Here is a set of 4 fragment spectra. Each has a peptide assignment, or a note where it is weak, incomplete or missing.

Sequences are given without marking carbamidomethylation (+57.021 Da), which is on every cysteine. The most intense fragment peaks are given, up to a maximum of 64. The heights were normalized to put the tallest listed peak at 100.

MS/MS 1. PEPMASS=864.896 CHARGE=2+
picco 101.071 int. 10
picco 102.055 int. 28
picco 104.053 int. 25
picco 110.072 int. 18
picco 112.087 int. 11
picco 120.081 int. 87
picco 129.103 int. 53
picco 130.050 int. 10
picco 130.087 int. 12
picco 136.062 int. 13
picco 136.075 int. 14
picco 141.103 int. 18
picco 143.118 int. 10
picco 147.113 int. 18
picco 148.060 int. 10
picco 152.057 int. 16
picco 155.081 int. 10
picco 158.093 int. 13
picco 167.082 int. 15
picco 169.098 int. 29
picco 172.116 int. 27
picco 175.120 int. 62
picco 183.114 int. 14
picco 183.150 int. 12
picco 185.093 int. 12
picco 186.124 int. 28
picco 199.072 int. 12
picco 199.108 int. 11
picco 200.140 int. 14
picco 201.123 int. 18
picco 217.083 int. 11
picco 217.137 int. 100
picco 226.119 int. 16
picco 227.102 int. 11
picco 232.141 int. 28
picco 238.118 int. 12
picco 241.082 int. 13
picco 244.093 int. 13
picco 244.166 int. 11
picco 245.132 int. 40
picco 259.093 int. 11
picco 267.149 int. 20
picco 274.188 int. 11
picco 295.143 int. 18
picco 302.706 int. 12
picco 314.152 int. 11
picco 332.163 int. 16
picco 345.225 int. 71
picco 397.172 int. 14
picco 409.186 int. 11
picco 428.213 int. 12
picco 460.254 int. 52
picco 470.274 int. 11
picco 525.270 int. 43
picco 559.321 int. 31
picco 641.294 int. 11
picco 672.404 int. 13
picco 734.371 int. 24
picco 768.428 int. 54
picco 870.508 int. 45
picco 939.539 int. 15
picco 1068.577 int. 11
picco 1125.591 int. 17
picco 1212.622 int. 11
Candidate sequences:
- MLSSSGES[+79.9663]PTLVDLGR (very high, 99%)
Elemental formula: C68H118N19O29PS | Explained intensity: 43% | Bond coverage: 9 of 15 | Source protein: UPF0326 protein hag1 (NCU02043, Q7SF35) | Position in protein: 233-248 | Taxon: Neurospora crassa
Peak assignments:
picco 101.071 int. 10 unassigned
picco 102.055 int. 28 Imm-E
picco 104.053 int. 25 Imm-M
picco 110.072 int. 18 unassigned
picco 112.087 int. 11 Imm-R-NH3
picco 120.081 int. 87 unassigned
picco 129.103 int. 53 unassigned
picco 130.050 int. 10 unassigned
picco 130.087 int. 12 unassigned
picco 136.062 int. 13 unassigned
picco 136.075 int. 14 unassigned
picco 141.103 int. 18 unassigned
picco 143.118 int. 10 unassigned
picco 147.113 int. 18 unassigned
picco 148.060 int. 10 unassigned
picco 152.057 int. 16 unassigned
picco 155.081 int. 10 unassigned
picco 158.093 int. 13 y1-NH3
picco 167.082 int. 15 unassigned
picco 169.098 int. 29 unassigned
picco 172.116 int. 27 unassigned
picco 175.120 int. 62 y1
picco 183.114 int. 14 unassigned
picco 183.150 int. 12 unassigned
picco 185.093 int. 12 unassigned
picco 186.124 int. 28 unassigned
picco 199.072 int. 12 unassigned
picco 199.108 int. 11 unassigned
picco 200.140 int. 14 unassigned
picco 201.123 int. 18 unassigned
picco 217.083 int. 11 unassigned
picco 217.137 int. 100 a2
picco 226.119 int. 16 unassigned
picco 227.102 int. 11 unassigned
picco 232.141 int. 28 y2
picco 238.118 int. 12 unassigned
picco 241.082 int. 13 unassigned
picco 244.093 int. 13 unassigned
picco 244.166 int. 11 unassigned
picco 245.132 int. 40 b2
picco 259.093 int. 11 unassigned
picco 267.149 int. 20 unassigned
picco 274.188 int. 11 unassigned
picco 295.143 int. 18 unassigned
picco 302.706 int. 12 unassigned
picco 314.152 int. 11 b3-H2O
picco 332.163 int. 16 b3
picco 345.225 int. 71 y3
picco 397.172 int. 14 unassigned
picco 409.186 int. 11 unassigned
picco 428.213 int. 12 unassigned
picco 460.254 int. 52 y4
picco 470.274 int. 11 y9-H3PO4²⁺
picco 525.270 int. 43 unassigned
picco 559.321 int. 31 y5
picco 641.294 int. 11 unassigned
picco 672.404 int. 13 y6
picco 734.371 int. 24 unassigned
picco 768.428 int. 54 unassigned
picco 870.508 int. 45 y8
picco 939.539 int. 15 y9-H3PO4
picco 1068.577 int. 11 y10-H3PO4
picco 1125.591 int. 17 y11-H3PO4
picco 1212.622 int. 11 y12-H3PO4

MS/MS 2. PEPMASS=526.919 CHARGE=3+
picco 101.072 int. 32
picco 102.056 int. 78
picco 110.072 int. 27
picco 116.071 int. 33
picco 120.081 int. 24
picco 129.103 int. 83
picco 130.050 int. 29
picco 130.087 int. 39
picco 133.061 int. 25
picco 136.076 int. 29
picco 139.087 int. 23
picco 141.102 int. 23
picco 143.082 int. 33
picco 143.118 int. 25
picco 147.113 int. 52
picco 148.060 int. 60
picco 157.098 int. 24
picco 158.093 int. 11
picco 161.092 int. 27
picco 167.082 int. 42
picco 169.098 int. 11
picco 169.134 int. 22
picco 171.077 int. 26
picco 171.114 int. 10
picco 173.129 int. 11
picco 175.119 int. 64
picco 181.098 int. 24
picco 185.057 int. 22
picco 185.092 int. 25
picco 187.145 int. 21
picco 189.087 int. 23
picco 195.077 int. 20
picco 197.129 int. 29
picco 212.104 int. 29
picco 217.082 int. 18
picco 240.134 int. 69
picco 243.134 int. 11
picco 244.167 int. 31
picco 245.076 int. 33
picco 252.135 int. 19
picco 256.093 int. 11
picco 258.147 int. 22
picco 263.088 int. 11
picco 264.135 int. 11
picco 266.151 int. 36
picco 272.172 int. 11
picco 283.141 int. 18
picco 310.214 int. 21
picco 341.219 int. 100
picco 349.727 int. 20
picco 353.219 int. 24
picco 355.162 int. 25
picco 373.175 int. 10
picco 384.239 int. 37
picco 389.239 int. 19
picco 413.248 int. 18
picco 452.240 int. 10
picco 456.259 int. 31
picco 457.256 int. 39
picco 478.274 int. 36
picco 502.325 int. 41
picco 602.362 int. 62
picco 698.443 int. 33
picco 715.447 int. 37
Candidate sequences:
- VDSAVQGLEATS[+79.9663]PPK (low, 50%)
- VDSAVQGLEAT[+79.9663]SPPK (very low, 35%)
Source protein: DUF6699 domain-containing protein (NCU05498, Q7S6U1) | Position in protein: 9-23 | Taxon: Neurospora crassa
Peak assignments, assuming the first:
picco 101.072 int. 32 Imm-Q
picco 102.056 int. 78 Imm-E
picco 110.072 int. 27 unassigned
picco 116.071 int. 33 unassigned
picco 120.081 int. 24 unassigned
picco 129.103 int. 83 y1-H2O
picco 130.050 int. 29 unassigned
picco 130.087 int. 39 y1-NH3
picco 133.061 int. 25 unassigned
picco 136.076 int. 29 unassigned
picco 139.087 int. 23 unassigned
picco 141.102 int. 23 unassigned
picco 143.082 int. 33 unassigned
picco 143.118 int. 25 unassigned
picco 147.113 int. 52 y1
picco 148.060 int. 60 unassigned
picco 157.098 int. 24 unassigned
picco 158.093 int. 11 unassigned
picco 161.092 int. 27 unassigned
picco 167.082 int. 42 unassigned
picco 169.098 int. 11 unassigned
picco 169.134 int. 22 unassigned
picco 171.077 int. 26 unassigned
picco 171.114 int. 10 y3²⁺
picco 173.129 int. 11 unassigned
picco 175.119 int. 64 unassigned
picco 181.098 int. 24 unassigned
picco 185.057 int. 22 unassigned
picco 185.092 int. 25 unassigned
picco 187.145 int. 21 unassigned
picco 189.087 int. 23 unassigned
picco 195.077 int. 20 unassigned
picco 197.129 int. 29 unassigned
picco 212.104 int. 29 unassigned
picco 217.082 int. 18 unassigned
picco 240.134 int. 69 unassigned
picco 243.134 int. 11 unassigned
picco 244.167 int. 31 y2
picco 245.076 int. 33 unassigned
picco 252.135 int. 19 unassigned
picco 256.093 int. 11 unassigned
picco 258.147 int. 22 unassigned
picco 263.088 int. 11 unassigned
picco 264.135 int. 11 unassigned
picco 266.151 int. 36 unassigned
picco 272.172 int. 11 unassigned
picco 283.141 int. 18 unassigned
picco 310.214 int. 21 unassigned
picco 341.219 int. 100 y3
picco 349.727 int. 20 unassigned
picco 353.219 int. 24 unassigned
picco 355.162 int. 25 b4-H2O
picco 373.175 int. 10 b4
picco 384.239 int. 37 unassigned
picco 389.239 int. 19 unassigned
picco 413.248 int. 18 unassigned
picco 452.240 int. 10 unassigned
picco 456.259 int. 31 unassigned
picco 457.256 int. 39 unassigned
picco 478.274 int. 36 unassigned
picco 502.325 int. 41 unassigned
picco 602.362 int. 62 unassigned
picco 698.443 int. 33 unassigned
picco 715.447 int. 37 unassigned

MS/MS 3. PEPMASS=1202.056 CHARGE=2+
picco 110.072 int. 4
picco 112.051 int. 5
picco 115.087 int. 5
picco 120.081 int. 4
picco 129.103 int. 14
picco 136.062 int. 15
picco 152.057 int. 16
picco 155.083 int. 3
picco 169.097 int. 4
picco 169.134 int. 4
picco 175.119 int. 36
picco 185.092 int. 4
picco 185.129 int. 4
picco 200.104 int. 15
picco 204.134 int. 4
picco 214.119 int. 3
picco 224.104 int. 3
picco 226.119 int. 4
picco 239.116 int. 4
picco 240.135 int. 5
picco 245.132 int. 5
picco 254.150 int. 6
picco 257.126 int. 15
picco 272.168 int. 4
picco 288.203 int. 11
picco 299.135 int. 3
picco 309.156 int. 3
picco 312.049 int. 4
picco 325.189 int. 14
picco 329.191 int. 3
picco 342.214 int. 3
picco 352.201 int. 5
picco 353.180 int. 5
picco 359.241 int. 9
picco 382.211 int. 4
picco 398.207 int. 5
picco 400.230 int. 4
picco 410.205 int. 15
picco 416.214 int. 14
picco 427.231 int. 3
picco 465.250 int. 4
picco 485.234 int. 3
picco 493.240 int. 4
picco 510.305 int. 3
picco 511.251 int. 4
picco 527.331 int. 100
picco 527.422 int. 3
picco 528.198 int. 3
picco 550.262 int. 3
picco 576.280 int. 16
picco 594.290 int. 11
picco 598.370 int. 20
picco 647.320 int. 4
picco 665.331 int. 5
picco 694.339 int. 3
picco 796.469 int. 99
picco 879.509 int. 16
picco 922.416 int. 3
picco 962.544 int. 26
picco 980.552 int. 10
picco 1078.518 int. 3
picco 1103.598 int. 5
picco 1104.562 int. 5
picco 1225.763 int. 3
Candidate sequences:
- QAGLGTT[+79.9663]ASNTSGVTT[+79.9663]PTAPAAIR (very low, 35%)
- QAGLGTTAS[+79.9663]NTSGVTT[+79.9663]PTAPAAIR (very low, 25%)
- QAGLGTTASNTS[+79.9663]GVTT[+79.9663]PTAPAAIR (very low, 15%)
- QAGLGTTASNT[+79.9663]SGVTT[+79.9663]PTAPAAIR (very low, 10%)
- other (very low, 15%)
Source protein: Serine/threonine protein kinase (stk-46, V5IPB8) | Position in protein: 150-173 | Taxon: Neurospora crassa
Peak assignments, assuming the first:
picco 110.072 int. 4 unassigned
picco 112.051 int. 5 unassigned
picco 115.087 int. 5 unassigned
picco 120.081 int. 4 unassigned
picco 129.103 int. 14 unassigned
picco 136.062 int. 15 unassigned
picco 152.057 int. 16 unassigned
picco 155.083 int. 3 unassigned
picco 169.097 int. 4 AP internal
picco 169.134 int. 4 unassigned
picco 175.119 int. 36 y1
picco 185.092 int. 4 unassigned
picco 185.129 int. 4 AI internal
picco 200.104 int. 15 b2
picco 204.134 int. 4 unassigned
picco 214.119 int. 3 unassigned
picco 224.104 int. 3 unassigned
picco 226.119 int. 4 unassigned
picco 239.116 int. 4 b3-H2O
picco 240.135 int. 5 APA internal
picco 245.132 int. 5 unassigned
picco 254.150 int. 6 unassigned
picco 257.126 int. 15 b3
picco 272.168 int. 4 unassigned
picco 288.203 int. 11 y2
picco 299.135 int. 3 unassigned
picco 309.156 int. 3 unassigned
picco 312.049 int. 4 unassigned
picco 325.189 int. 14 unassigned
picco 329.191 int. 3 unassigned
picco 342.214 int. 3 y3-NH3
picco 352.201 int. 5 b4-H2O
picco 353.180 int. 5 b4-NH3
picco 359.241 int. 9 y3
picco 382.211 int. 4 unassigned
picco 398.207 int. 5 unassigned
picco 400.230 int. 4 unassigned
picco 410.205 int. 15 b5-NH3
picco 416.214 int. 14 unassigned
picco 427.231 int. 3 b5
picco 465.250 int. 4 unassigned
picco 485.234 int. 3 unassigned
picco 493.240 int. 4 unassigned
picco 510.305 int. 3 y5-NH3
picco 511.251 int. 4 b6-NH3
picco 527.331 int. 100 y5
picco 527.422 int. 3 unassigned
picco 528.198 int. 3 unassigned
picco 550.262 int. 3 unassigned
picco 576.280 int. 16 unassigned
picco 594.290 int. 11 unassigned
picco 598.370 int. 20 y6
picco 647.320 int. 4 unassigned
picco 665.331 int. 5 unassigned
picco 694.339 int. 3 unassigned
picco 796.469 int. 99 y8
picco 879.509 int. 16 y9-H3PO4
picco 922.416 int. 3 unassigned
picco 962.544 int. 26 unassigned
picco 980.552 int. 10 y10-H3PO4
picco 1078.518 int. 3 y10
picco 1103.598 int. 5 unassigned
picco 1104.562 int. 5 unassigned
picco 1225.763 int. 3 unassigned

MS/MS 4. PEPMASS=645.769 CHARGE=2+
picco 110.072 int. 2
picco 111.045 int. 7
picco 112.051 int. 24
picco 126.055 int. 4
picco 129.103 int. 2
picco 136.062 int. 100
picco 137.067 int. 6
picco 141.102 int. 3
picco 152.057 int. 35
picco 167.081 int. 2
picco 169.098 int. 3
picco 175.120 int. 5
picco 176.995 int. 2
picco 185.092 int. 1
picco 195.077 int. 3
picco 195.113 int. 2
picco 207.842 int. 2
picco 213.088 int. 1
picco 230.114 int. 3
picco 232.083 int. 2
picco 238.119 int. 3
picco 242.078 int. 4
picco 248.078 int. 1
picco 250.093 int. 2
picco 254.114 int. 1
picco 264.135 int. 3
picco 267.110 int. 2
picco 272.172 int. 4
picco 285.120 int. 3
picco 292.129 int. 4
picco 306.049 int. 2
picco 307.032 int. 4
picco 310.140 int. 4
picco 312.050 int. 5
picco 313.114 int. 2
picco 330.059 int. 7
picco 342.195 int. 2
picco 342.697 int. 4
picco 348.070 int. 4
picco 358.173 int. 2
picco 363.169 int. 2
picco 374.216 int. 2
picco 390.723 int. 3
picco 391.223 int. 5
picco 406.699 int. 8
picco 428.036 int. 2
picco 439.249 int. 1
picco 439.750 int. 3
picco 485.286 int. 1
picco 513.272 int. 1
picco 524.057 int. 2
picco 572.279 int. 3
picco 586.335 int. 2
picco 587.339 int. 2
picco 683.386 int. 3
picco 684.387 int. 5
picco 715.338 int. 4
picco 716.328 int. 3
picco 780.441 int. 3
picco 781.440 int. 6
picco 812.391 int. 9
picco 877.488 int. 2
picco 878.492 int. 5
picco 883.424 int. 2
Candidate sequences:
- [+42.0106]-ST[+79.9663]PAPPEDQAR (low, 50%)
- [+42.0106]-S[+79.9663]TPAPPEDQAR (very low, 35%)
Source protein: Vacuolar protein sorting-associated protein 35 (NCU06284, Q7SAE6) | Position in protein: 2-12 | Taxon: Neurospora crassa
Peak assignments, assuming the first:
picco 110.072 int. 2 unassigned
picco 111.045 int. 7 unassigned
picco 112.051 int. 24 unassigned
picco 126.055 int. 4 unassigned
picco 129.103 int. 2 unassigned
picco 136.062 int. 100 unassigned
picco 137.067 int. 6 unassigned
picco 141.102 int. 3 unassigned
picco 152.057 int. 35 unassigned
picco 167.081 int. 2 unassigned
picco 169.098 int. 3 unassigned
picco 175.120 int. 5 y1
picco 176.995 int. 2 unassigned
picco 185.092 int. 1 unassigned
picco 195.077 int. 3 unassigned
picco 195.113 int. 2 unassigned
picco 207.842 int. 2 unassigned
picco 213.088 int. 1 b2-H3PO4
picco 230.114 int. 3 unassigned
picco 232.083 int. 2 unassigned
picco 238.119 int. 3 unassigned
picco 242.078 int. 4 unassigned
picco 248.078 int. 1 unassigned
picco 250.093 int. 2 unassigned
picco 254.114 int. 1 unassigned
picco 264.135 int. 3 unassigned
picco 267.110 int. 2 unassigned
picco 272.172 int. 4 unassigned
picco 285.120 int. 3 unassigned
picco 292.129 int. 4 unassigned
picco 306.049 int. 2 unassigned
picco 307.032 int. 4 unassigned
picco 310.140 int. 4 b3-H3PO4
picco 312.050 int. 5 unassigned
picco 313.114 int. 2 unassigned
picco 330.059 int. 7 unassigned
picco 342.195 int. 2 unassigned
picco 342.697 int. 4 unassigned
picco 348.070 int. 4 unassigned
picco 358.173 int. 2 y6²⁺
picco 363.169 int. 2 unassigned
picco 374.216 int. 2 y3
picco 390.723 int. 3 unassigned
picco 391.223 int. 5 unassigned
picco 406.699 int. 8 y7²⁺
picco 428.036 int. 2 unassigned
picco 439.249 int. 1 unassigned
picco 439.750 int. 3 unassigned
picco 485.286 int. 1 unassigned
picco 513.272 int. 1 unassigned
picco 524.057 int. 2 unassigned
picco 572.279 int. 3 unassigned
picco 586.335 int. 2 unassigned
picco 587.339 int. 2 unassigned
picco 683.386 int. 3 unassigned
picco 684.387 int. 5 unassigned
picco 715.338 int. 4 y6
picco 716.328 int. 3 unassigned
picco 780.441 int. 3 unassigned
picco 781.440 int. 6 unassigned
picco 812.391 int. 9 y7
picco 877.488 int. 2 unassigned
picco 878.492 int. 5 unassigned
picco 883.424 int. 2 y8

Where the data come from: Sample: Neurospora crassa. Protease used: trypsin. Which instrument? Q Exactive.